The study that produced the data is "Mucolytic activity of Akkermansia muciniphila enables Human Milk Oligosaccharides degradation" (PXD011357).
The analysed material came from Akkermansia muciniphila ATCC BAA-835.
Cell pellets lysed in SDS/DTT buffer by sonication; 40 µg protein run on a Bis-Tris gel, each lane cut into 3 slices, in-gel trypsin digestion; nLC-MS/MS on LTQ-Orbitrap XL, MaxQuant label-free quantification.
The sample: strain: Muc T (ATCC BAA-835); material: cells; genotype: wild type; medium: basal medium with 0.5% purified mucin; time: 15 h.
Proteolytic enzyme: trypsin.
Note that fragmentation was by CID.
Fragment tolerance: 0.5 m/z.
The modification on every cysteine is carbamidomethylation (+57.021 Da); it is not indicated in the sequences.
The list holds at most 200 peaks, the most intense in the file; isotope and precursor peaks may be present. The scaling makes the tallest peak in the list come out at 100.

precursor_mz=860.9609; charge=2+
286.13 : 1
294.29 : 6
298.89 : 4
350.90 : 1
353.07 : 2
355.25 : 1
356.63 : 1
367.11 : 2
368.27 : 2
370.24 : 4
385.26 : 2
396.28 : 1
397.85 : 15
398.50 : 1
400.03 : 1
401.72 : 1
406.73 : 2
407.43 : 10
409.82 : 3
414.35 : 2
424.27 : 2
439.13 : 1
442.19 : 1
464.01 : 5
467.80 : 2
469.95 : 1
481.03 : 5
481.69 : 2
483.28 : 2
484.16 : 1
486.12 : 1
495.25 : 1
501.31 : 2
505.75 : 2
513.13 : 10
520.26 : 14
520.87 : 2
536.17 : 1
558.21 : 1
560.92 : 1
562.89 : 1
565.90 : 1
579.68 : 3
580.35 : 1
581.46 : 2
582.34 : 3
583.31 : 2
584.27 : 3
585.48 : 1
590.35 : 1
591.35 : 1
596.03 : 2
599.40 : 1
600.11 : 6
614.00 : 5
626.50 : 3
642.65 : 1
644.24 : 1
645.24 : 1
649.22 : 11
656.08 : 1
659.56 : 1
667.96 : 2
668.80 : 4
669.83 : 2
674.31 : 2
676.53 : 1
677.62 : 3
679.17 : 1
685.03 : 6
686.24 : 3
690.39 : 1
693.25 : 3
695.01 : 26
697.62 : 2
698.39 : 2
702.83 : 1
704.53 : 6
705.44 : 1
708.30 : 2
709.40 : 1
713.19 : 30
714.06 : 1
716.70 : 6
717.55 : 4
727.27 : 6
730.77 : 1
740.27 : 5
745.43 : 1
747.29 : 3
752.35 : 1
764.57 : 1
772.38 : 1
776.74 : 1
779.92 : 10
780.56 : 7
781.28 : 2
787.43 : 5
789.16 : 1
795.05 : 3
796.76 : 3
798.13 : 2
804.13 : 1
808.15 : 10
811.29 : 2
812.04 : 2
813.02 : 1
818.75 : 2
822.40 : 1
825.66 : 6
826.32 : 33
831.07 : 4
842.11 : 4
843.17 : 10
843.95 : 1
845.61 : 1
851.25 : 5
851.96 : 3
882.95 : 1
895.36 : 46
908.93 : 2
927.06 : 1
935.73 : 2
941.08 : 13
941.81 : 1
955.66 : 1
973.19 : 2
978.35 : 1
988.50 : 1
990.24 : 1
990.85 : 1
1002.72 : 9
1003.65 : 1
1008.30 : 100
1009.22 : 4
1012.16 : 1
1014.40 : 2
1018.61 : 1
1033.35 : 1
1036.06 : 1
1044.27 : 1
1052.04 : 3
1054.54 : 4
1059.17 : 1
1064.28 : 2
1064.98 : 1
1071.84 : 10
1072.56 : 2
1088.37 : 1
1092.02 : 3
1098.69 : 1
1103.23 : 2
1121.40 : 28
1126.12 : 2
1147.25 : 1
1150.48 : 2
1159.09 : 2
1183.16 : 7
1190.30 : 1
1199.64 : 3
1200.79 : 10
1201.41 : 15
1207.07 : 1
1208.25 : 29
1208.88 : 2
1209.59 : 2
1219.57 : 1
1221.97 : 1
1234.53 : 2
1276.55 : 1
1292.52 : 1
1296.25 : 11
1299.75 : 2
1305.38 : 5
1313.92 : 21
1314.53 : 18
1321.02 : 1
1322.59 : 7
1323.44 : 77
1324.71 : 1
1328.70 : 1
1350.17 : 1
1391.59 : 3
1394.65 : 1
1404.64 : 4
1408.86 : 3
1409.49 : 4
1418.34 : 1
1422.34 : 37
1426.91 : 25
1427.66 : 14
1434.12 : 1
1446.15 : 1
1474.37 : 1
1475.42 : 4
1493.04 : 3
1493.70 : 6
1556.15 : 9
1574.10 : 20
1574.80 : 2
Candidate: AGVAVDSILDMEILFK (0.99)
Modifications: none | Theoretical neutral mass: 1719.9117 Da | Precursor error: -2.6 ppm | Share of listed intensity explained: 53% | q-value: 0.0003 | Source protein: methylmalonyl-CoA mutase (Amuc_1983, B2UNS8) | Position in protein: 130-145 | Protein's organism: Akkermansia muciniphila | Observed mass: 1719.907 Da | Stretches of unproven order: A1-V3, D10-M11, F15-K16
Fragment assignments:
520.26,y4
649.22,y5
895.36,y7
1008.30,y8
1121.40,y9
1208.25,y10
1323.44,y11
1422.34,y12
1493.70,y13
747.29,y13²⁺
298.89,b4
397.85,b5
513.13,b6
600.11,b7
713.19,b8
826.32,b9
1072.56,b11
1201.41,b12
1314.53,b13
1427.66,b14
1404.64,y12-H2O
695.01,b8-H2O
808.15,b9-H2O
1409.49,b14-H2O
714.06,b8+i
1009.22,y8+i